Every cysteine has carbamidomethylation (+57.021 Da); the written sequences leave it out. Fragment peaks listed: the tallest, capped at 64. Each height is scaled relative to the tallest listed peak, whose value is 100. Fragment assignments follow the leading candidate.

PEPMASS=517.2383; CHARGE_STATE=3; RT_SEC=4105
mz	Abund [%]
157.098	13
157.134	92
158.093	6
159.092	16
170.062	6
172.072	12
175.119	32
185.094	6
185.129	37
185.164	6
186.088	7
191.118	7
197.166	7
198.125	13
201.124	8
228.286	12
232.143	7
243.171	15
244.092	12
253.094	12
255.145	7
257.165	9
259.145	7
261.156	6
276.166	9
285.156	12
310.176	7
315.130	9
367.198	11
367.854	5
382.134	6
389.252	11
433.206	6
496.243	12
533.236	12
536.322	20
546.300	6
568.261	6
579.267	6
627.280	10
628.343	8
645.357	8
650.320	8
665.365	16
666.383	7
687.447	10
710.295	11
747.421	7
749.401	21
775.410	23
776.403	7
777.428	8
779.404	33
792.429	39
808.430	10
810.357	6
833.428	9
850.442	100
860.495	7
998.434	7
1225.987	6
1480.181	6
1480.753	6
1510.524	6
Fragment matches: 310.176 (y2 +YK) | 367.198 (y3 +G) | 496.243 (y4 +E) | 627.280 (y5 +M) | 998.434 (y8 +EEL) | 568.261 (y9++ +H) | 810.357 (b6) | 710.295 (y11-NH3++) | 159.092 (imm(W))
Candidate: IWDHEELMEGYK [0.90]
Mods: none
Formula: C70H100N16O22S
Calculated mass: 1548.6919 Da
Bond coverage: 7 of 11
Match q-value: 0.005
Source protein: Asparagine--tRNA ligase, cytoplasmic (A0A8R2AHG8)
Neutral mass: 1548.693 Da
Order not shown by the fragments: I1-D3, Y11-K12

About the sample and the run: Sample from Bombyx mori. Sample conditions: material: whole animal; time: pupa, day 3 post-pupation; stage: pupa. Proteolysis: trypsin. Instrument used: Orbitrap Exploris 480. Fragmentation used: HCD.